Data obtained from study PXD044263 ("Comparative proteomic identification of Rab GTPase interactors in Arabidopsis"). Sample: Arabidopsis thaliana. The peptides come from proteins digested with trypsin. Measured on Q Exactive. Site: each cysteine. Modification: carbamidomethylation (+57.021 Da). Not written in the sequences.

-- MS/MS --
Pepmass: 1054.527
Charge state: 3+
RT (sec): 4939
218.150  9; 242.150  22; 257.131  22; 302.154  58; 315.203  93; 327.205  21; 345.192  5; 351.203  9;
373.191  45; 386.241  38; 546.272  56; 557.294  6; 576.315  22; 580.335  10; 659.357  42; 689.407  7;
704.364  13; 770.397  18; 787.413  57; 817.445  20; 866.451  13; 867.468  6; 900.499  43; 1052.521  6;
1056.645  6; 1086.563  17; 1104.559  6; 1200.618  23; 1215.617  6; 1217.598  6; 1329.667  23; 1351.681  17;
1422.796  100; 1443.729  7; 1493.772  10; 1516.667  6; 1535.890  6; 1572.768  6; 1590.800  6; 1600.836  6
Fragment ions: 218.150 y2 | 242.150 int IQ | 302.154 b3 | 315.203 y3 | 327.205 int PTK | 373.191 b4 | 386.241 y4 | 546.272 y5 | 557.294 int PTKTE | 659.357 y6 | 704.364 int PTKTEF | 770.397 y7-NH3 | 787.413 y7 | 900.499 y8 | 1200.618 y10 | 1329.667 y11 | 1443.729 b14 | 1572.768 b15
Call: GLMAIEDNTAPTKTEFIENWIQICAPAK, probability 99%
Modified residues: only the fixed ones
Elemental formula: C140H221N35O44S2
Theoretical neutral mass: 3160.5573 Da
Intensity explained: 65%
Backbone bonds with an ion: 13 of 27
Neutral mass: 3160.559 Da